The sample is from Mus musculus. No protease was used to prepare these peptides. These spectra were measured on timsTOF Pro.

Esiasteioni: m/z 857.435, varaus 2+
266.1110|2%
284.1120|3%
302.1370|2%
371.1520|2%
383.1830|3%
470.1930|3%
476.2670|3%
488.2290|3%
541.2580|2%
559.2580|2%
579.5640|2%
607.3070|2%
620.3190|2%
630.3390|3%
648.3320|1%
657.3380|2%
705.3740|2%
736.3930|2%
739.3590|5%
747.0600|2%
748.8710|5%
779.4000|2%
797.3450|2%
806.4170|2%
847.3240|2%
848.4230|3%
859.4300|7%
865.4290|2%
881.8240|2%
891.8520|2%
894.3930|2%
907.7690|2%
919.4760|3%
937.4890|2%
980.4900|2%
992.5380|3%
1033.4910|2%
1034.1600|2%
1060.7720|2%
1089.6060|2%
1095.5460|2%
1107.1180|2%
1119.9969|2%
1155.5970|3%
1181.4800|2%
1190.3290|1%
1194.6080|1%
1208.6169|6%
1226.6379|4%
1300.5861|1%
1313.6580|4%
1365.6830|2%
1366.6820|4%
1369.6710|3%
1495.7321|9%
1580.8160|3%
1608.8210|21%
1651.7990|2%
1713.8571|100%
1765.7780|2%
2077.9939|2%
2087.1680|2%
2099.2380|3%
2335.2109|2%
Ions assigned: b3 (302.1370); b4-H2O (383.1830); y4 (476.2670); b5 (488.2290); b6-H2O (541.2580); b6 (559.2580); y5 (607.3070); y11-H2O++ (648.3320); y11++ (657.3380); b13-H2O++ (739.3590); y13-NH3++ (748.8710); precursor-H2O++ (848.4230); y8 (992.5380); y9 (1155.5970); y10-H2O (1208.6169); y10 (1226.6379); y11 (1313.6580); b12 (1366.6820); b13 (1495.7321); a14 (1580.8160); b14 (1608.8210); precursor (1713.8571)
Candidates:
1) [Acetyl]-ASTVSAYKEKMKELS (high)
Modified residues: acetylation on the N-terminus; Formula: C74H124N18O26S; Backbone bonds with an ion: 10 of 14; From protein: Stathmin-3 (Stmn3, O70166); Location: 2-16; Stretches of unproven order: A1-T3, K8-K10